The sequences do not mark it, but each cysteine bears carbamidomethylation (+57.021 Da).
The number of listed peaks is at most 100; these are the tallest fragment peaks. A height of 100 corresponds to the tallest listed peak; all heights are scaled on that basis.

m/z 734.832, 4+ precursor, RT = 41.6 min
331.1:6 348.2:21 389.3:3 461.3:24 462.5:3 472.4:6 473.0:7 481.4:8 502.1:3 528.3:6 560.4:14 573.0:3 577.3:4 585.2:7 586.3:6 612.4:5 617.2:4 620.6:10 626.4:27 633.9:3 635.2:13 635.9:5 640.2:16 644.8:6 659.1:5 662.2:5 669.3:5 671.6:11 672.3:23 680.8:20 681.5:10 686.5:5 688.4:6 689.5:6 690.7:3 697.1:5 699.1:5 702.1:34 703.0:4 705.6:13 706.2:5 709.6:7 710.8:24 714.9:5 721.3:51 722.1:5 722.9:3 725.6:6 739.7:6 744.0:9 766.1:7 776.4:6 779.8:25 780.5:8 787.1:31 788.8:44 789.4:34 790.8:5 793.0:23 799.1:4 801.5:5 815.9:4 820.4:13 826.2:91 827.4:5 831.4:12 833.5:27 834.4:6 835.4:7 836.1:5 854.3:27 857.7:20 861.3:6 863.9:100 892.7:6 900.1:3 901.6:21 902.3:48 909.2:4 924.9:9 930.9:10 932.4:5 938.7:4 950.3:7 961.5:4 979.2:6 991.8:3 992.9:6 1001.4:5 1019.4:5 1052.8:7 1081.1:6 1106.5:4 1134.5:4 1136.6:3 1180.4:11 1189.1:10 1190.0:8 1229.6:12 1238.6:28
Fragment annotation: 348.2 -> y3 +NSK, 461.3 -> y4 +I, 560.4 -> y5 +V, 689.5 -> y6 +E, 776.4 -> y7 +S, 833.5 -> y8 +G, 680.8 -> y13²⁺, 835.4 -> b6, 902.3 -> b15²⁺, 702.1 -> b18³⁺ +DGE, 1189.1 -> b21²⁺ +GSE, 1238.6 -> b22²⁺ +V, 826.2 -> b22³⁺, 863.9 -> b23³⁺ +I, 961.5 -> b8-H3PO4, 481.4 -> b8-H3PO4²⁺, 779.8 -> b13-H2O²⁺, 1229.6 -> b22-H2O²⁺, 635.2 -> b10²⁺ or b11-H3PO4²⁺, 640.2 -> b16³⁺ or b5-H3PO4, 721.3 -> b19³⁺ or b5-NH3, 788.8 -> b13²⁺ or b14-H3PO4²⁺, 710.8 -> parent-H3PO4⁴⁺, 462.5 -> y4 13C, 690.7 -> y6 13C
Putative peptide: ERERS[Phospho]PGS[Phospho]PLPPLPEDGEGSEVINSK
Conf.: 0.99
PTMs: phosphorylation on S5 and phosphorylation on S8
Calculated monoisotopic mass: 2935.3002 Da
Bond coverage: 9 of 25
Source protein: Protein lin-37 homolog (Lin37, Q9D8N6)
Residues: 131-156
Organism: Mus musculus
Residues whose order the peaks leave open: E1-P6, G7-L13, P14-E15, D16-E18, N24-K26

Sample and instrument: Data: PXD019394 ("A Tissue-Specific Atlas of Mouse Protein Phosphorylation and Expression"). Sample: Mus musculus. Sample conditions: run type: fraction series; material: testis; extract: phosphopeptides, SCX-IMAC enrichment; fraction: 10. The peptides come from proteins digested with trypsin. Setup: LTQ Orbitrap, CID. Low-resolution MS/MS; allow 0.5 m/z on fragment masses.